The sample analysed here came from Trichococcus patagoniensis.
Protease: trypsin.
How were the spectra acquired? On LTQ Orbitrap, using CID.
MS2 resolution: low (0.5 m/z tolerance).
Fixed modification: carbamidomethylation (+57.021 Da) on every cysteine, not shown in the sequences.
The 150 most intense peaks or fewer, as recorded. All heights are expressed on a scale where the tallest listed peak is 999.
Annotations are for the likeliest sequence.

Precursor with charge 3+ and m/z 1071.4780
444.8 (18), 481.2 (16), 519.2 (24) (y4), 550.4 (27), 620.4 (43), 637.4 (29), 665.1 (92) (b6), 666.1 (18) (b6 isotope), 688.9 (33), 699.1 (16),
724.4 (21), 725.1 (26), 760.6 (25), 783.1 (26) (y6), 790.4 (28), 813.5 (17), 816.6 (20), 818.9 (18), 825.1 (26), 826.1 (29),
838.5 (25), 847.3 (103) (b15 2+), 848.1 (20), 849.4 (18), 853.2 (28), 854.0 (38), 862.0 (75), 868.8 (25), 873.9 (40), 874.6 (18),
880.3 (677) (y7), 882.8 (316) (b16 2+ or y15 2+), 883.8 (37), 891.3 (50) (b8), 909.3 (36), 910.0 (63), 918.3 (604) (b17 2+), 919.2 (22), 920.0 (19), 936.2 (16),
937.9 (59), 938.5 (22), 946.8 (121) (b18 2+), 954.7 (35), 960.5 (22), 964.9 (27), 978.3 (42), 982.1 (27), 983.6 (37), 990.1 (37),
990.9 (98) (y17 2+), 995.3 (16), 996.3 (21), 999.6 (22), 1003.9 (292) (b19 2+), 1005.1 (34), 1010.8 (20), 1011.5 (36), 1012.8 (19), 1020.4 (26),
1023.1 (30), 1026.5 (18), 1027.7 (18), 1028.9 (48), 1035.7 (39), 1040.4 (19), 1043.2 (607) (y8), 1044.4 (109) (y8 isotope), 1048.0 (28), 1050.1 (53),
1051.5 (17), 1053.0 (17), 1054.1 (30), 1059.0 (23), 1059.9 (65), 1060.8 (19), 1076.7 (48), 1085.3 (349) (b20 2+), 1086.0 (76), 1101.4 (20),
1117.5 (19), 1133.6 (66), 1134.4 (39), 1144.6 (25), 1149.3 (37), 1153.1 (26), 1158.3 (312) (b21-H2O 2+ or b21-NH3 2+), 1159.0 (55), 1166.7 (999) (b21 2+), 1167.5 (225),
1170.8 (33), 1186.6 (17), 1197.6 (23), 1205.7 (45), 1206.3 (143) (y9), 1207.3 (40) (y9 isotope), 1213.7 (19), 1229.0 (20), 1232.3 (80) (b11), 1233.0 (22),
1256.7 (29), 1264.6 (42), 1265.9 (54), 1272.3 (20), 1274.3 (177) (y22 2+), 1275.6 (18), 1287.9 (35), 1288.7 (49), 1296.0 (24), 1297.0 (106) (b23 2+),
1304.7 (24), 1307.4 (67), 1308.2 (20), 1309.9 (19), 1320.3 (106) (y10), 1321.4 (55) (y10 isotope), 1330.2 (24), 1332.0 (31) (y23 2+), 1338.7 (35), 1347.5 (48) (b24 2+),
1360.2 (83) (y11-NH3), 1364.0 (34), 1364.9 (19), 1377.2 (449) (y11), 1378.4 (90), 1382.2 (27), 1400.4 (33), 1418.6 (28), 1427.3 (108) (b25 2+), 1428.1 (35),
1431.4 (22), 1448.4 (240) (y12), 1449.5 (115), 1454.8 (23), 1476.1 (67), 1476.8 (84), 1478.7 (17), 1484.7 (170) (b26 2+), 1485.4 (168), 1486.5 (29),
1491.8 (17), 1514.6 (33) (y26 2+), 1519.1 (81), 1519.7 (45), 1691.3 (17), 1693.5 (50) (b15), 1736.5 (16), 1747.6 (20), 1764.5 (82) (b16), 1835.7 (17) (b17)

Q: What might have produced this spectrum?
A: IAHEVDPENQVGCMLAAGNYYPYTCDPK
Confidence in the match: 0.99

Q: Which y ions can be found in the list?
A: y4, y6, y7, y8, y9, y10, y11, y12, y17, y22, y23 and y26.

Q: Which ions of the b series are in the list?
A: b6, b8, b11, b15, b16, b17, b18, b19, b20, b21, b23, b24, b25 and b26.